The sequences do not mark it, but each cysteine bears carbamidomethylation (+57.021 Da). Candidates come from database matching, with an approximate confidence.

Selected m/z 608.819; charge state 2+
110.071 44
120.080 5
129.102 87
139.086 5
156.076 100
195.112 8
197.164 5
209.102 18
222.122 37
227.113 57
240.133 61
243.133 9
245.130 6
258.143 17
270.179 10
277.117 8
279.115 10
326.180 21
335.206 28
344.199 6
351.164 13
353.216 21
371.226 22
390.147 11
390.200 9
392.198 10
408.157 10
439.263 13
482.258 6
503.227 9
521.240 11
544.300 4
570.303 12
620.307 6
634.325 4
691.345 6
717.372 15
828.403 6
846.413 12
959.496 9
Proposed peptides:
1) EKLEFMLVAH (0.99)
PTMs: none | Elemental formula: C56H89N13O15S | Protein's organism: Homo sapiens | Observed mass: 1215.623 Da
Interpreted peaks: 156.076 y1, 227.113 y2, 326.180 y3, 439.263 y4, 570.303 y5, 717.372 y6, 846.413 y7, 959.496 y8, 544.300 y9^2, 258.143 b2, 371.226 b3, 209.102 y2-18, 828.403 y7-18, 240.133 b2-18, 353.216 b3-18, 482.258 b4-18, 243.133 internal LE, 245.130 internal ML, 277.117 internal EF, 279.115 internal FM, 344.199 internal MLV, 390.147 internal EFM-18, 390.200 internal LEF, 392.198 internal FML, 408.157 internal EFM, 521.240 internal LEFM, 110.071 immonium H, 120.080 immonium F

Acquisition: Sample species: Homo sapiens. Dissociation method: HCD.